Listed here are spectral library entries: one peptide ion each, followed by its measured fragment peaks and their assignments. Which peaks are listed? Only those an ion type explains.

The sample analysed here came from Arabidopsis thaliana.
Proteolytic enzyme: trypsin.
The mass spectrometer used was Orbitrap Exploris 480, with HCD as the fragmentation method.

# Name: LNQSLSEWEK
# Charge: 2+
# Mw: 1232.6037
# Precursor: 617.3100
idx       m/z (Th)  Int.      label
1         129.102   100.0     y1-H2O
2         130.086   31.9      y1-NH3
3         147.113   70.7      y1
4         159.091   10.9      W immonium
5         211.108   10.8      b2-NH3
6         228.134   24.6      b2
7         276.156   12.5      y2
8         462.232   18.5      y3
9         494.739   14.3      y8-H2O^2
10        678.309   34.7      y5
11        791.392   22.5      y6
12        878.428   40.4      y7
13        1006.481  14.4      y8
Estimated confidence: 99%

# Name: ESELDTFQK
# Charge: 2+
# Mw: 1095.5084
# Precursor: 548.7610
idx       m/z (Th)  Int.      label
1         120.081   40.2      F immonium
2         129.102   100.0     y1-H2O
3         130.086   40.8      y1-NH3
4         147.113   66.5      y1
5         189.087   12.5      a2
6         199.071   15.4      b2-H2O
7         217.081   14.6      b2
8         258.145   19.7      y2-NH3
9         275.171   14.4      y2
10        523.289   15.7      y4
11        638.312   27.7      y5
12        751.397   18.8      y6
Estimated confidence: 99%

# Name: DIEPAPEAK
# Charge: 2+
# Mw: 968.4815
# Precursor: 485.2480
idx       m/z (Th)  Int.      label
1         129.102   9.3       y1-H2O
2         130.086   3.5       y1-NH3
3         141.102   5.7       internal-PA-CO
4         147.113   5.7       y1
5         169.097   3.9       internal-PA
6         199.108   1.8       internal-EP-CO
7         200.139   1.8       y2-H2O
8         201.123   100.0     a2
9         209.091   3.6       internal-EP-H2O
10        211.107   1.2       b2-H2O
11        215.139   2.4       internal-IE-CO
12        218.150   11.0      y2
13        222.627   1.1       y4^2
14        227.103   7.3       internal-EP
15        229.118   23.5      b2
16        243.135   1.5       internal-IE
17        298.139   7.3       internal-EPA
18        329.181   1.6       y3-H2O
19        347.191   1.4       y3
20        358.162   2.1       b3
21        395.192   2.5       internal-EPAP
22        426.233   2.6       y4-H2O
23        444.246   28.0      y4
24        515.284   5.7       y5
25        612.335   17.9      y6
26        723.366   5.1       y7-H2O
27        741.382   1.7       y7
Estimated confidence: 99%

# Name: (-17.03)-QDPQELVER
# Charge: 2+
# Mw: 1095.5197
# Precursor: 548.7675
idx       m/z (Th)  Int.      label
1         129.113   14.0      R immonium
2         158.092   13.8      y1-NH3
3         175.118   100.0     y1
4         304.160   36.6      y2
5         403.227   29.6      y3
6         427.222   26.3      y7-NH3^2
7         435.734   26.7      y7^2
8         516.308   48.5      y4
9         645.349   50.2      y5
10        756.389   13.0      y6-NH3
11        773.409   24.9      y6
Estimated confidence: 99%

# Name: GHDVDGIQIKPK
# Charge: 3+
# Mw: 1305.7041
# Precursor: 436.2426
idx       m/z (Th)  Int.      label
1         129.102   100.0     y1-H2O
2         130.086   22.0      y1-NH3
3         147.113   27.7      y1
4         195.087   7.0       b2
5         226.154   8.4       y2-H2O
6         244.165   20.9      y2
7         298.693   4.8       y5-NH3^2
8         310.112   7.8       b3
9         372.256   7.2       y3
10        409.182   5.3       b4
11        485.350   3.4       y4
12        581.230   14.4      b6
13        596.374   6.9       y5-NH3
14        613.395   4.9       y5
Estimated confidence: 99%